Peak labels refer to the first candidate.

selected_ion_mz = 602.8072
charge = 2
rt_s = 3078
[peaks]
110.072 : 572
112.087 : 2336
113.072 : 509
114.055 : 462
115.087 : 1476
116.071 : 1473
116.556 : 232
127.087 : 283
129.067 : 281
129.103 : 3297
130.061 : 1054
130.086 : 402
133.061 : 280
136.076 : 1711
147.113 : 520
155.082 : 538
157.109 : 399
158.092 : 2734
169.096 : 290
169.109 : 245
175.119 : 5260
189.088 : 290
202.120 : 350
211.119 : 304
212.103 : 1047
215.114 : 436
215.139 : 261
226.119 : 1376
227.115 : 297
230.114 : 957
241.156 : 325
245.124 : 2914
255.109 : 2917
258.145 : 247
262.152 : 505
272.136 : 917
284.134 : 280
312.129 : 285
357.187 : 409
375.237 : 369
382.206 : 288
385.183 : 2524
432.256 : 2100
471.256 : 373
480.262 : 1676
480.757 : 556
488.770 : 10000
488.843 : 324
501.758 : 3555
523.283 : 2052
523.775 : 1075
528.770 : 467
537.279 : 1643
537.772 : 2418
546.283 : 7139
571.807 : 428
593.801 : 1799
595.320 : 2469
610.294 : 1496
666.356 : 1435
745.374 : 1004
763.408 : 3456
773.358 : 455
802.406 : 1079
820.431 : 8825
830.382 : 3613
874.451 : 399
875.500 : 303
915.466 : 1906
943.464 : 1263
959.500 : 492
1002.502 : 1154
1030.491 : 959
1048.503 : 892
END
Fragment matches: 175.119 is y_1 +R; 262.152 is y_2 +S; 375.237 is y_3 +L; 432.256 is y_4 +G; 595.320 is y_5 +Y; 666.356 is y_6 +A; 763.408 is y_7 +P; 382.206 is y_7^2; 820.431 is y_8 +G; 488.770 is y_9^2 +R; 610.294 is b_6; 773.358 is b_7 +Y; 830.382 is b_8 +G; 943.464 is b_9 +L; 1030.491 is b_10 +S; 157.109 is y_1-H2O; 158.092 is y_1-NH3; 245.124 is y_2-NH3; 802.406 is y_8-H2O; 959.500 is y_9-NH3; 480.262 is y_9-NH3^2; 537.279 is y_10-NH3^2; 745.374 is a_7; 593.801 is precursor-H2O^2; 127.087 is internal GP-CO; 155.082 is internal GP; 169.096 is internal PA; 226.119 is internal GPA; 258.145 is internal GLS; 112.087 is immonium R-NH3; 136.076 is immonium Y
Proposed sequence: [Carbamyl]-ANRGPAYGLSR - probable, 90%
Monoisotopic mass: 1203.6109 Da; Share of listed intensity explained: 58%; Backbone bonds with an ion: 9 of 10; Protein's organism: Homo sapiens; Neutral mass: 1203.600 Da; Order not shown by the fragments: A1-N2

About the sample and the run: The sample comes from Homo sapiens. Recorded for this sample: material: peripheral blood mononuclear cells; treatment: inflammatory stimulation; extract: cytoplasmic protein fraction; method: Q Exactive, shotgun LC-MS/MS. For digestion, trypsin was used. Fragmentation mode: HCD.